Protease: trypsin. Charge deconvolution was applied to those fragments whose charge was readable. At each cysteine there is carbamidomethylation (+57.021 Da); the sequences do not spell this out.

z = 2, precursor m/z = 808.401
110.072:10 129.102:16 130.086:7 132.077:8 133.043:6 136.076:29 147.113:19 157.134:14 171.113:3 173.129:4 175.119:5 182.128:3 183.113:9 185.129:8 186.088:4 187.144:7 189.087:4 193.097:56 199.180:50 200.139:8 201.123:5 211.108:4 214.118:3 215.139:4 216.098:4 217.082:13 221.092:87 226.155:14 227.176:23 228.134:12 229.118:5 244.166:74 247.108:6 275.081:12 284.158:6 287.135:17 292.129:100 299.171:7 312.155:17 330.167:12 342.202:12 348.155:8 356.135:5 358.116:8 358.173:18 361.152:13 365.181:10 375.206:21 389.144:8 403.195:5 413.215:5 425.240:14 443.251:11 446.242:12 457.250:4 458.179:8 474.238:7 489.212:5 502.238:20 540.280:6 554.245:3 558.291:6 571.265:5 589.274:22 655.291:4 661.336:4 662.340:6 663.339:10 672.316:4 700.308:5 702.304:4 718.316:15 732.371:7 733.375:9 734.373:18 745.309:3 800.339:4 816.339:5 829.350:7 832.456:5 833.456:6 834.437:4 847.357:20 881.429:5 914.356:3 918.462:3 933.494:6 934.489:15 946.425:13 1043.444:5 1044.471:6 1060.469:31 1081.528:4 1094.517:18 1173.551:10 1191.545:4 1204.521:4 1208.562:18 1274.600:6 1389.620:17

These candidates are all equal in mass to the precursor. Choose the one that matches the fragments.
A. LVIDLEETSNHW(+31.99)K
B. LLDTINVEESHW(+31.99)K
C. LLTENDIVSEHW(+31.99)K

Candidate B. b and y ion matches: 3 for A, 14 for B and 6 for C.

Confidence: 90%
Interpreted peaks:
ion	m/z
immonium H	110.072
y1-H2O+	129.102
y1-NH3+	130.086
y1+	147.113
a2+	199.180
b2+	227.176
internal LDT-H2O	312.155
internal LDT	330.167
b3+	342.202
y2-NH3+	348.155
y2+	365.181
b4-H2O+	425.240
b4+	443.251
y3+	502.238
y4-H2O+	571.265
y4+	589.274
y5-H2O+	700.308
y5+	718.316
y6-H2O+	829.350
y6+	847.357
y7+	946.425
y8-NH3+	1043.444
y8+	1060.469
y9+	1173.551
y10+	1274.600
y11+	1389.620